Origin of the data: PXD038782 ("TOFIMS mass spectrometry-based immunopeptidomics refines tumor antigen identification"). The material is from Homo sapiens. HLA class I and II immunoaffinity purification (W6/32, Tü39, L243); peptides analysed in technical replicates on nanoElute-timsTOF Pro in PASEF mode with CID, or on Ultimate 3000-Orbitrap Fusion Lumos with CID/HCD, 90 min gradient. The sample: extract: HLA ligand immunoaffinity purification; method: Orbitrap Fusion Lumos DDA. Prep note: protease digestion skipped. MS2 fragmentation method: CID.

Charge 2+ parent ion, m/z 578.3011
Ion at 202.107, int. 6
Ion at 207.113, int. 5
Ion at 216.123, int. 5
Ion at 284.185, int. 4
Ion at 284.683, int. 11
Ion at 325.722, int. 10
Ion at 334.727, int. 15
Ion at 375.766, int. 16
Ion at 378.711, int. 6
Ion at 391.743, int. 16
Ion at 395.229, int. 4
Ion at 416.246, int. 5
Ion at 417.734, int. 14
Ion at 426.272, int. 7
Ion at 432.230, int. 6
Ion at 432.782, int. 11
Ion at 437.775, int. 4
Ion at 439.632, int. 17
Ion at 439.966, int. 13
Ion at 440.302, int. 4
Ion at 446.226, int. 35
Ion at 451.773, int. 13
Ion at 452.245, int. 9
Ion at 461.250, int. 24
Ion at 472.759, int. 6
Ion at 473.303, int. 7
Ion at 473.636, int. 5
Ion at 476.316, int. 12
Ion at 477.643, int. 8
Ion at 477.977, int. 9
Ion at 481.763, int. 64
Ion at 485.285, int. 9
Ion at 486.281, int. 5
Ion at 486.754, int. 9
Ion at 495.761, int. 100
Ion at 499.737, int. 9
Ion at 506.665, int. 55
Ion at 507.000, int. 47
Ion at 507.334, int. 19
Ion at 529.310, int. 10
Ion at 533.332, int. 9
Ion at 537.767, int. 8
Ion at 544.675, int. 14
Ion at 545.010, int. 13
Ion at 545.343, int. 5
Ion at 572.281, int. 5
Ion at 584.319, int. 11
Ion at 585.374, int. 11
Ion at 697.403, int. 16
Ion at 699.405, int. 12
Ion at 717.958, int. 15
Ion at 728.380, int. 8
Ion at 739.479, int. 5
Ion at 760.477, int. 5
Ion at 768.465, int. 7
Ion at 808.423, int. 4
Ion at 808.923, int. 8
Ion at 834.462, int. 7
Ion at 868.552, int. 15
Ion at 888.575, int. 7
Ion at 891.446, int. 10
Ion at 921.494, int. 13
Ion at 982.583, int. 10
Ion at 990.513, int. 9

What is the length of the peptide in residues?
A total of 9 residues.

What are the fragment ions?
y(4) 584.319; y(5) 697.403; y(6) 834.462; y(6)++ 417.734; y(7) 921.494; y(7)++ 461.250; b(5) 572.281; b(6) 728.380; b(7) 891.446; b(7)++ 446.226; b(8) 990.513; b(8)++ 495.761; y(7)-H2O++ 452.245; b(8)-H2O++ 486.754; a(2) 207.113

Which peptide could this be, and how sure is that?
AYSHLRYVF (prob. 99%)

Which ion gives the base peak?
The peak at m/z 495.761 belongs to b(8)++, i.e. the first 8 residues (AYSHLRYV), charge 2+.

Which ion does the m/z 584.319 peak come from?
mz=584.319; ion=y(4); description=the last 4 residues (RYVF), charge 1+

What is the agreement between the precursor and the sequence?
Theory gives m/z 578.3009; the error is then +0.3 ppm.

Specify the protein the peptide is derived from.
Protocadherin Fat 1 (FAT1, Q14517), residues 394 to 402.